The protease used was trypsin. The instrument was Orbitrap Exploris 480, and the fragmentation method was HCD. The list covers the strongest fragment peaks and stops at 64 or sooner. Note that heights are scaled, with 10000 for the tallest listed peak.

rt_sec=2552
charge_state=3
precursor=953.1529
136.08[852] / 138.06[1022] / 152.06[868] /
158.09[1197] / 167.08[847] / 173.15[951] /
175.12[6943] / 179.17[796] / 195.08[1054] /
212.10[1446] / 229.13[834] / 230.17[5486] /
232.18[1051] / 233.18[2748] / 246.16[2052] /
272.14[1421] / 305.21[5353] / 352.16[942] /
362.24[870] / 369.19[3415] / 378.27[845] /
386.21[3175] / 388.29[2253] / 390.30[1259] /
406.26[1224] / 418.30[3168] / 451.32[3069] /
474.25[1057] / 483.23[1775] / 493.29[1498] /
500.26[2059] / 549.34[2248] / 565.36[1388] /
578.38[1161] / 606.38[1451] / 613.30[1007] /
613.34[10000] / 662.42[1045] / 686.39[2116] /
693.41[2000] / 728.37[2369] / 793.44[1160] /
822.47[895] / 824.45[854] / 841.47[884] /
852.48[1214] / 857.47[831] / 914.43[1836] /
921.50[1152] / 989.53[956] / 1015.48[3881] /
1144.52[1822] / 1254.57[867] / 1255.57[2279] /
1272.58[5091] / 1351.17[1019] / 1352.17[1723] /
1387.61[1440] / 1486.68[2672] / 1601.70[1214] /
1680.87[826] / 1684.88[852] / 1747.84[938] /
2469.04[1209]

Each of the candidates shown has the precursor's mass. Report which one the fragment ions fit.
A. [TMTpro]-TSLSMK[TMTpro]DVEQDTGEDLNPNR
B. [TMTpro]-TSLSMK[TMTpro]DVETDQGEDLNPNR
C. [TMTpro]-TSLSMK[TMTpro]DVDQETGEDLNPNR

C, i.e. [TMTpro]-TSLSMK[TMTpro]DVDQETGEDLNPNR.

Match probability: 99%
Identified fragments: y1-17 at 158.09, y1 at 175.12, int(NP) at 212.10, y2-17 at 272.14, whole tag at 305.21, y3-17 at 369.19, a1 at 378.27, y3 at 386.21, b1 at 406.26, y4-17 at 483.23, b2 at 493.29, y4 at 500.26, a3 at 578.38, b3 at 606.38, y5 at 613.34, b7^2+ at 686.39, b4 at 693.41, y6 at 728.37, b9^2+ at 793.44, b5 at 824.45, b10^2+ at 857.47, y8 at 914.43, y9 at 1015.48, y10 at 1144.52, y11-18 at 1254.57, y11-17 at 1255.57, y11 at 1272.58, y12 at 1387.61, y13 at 1486.68, y14 at 1601.70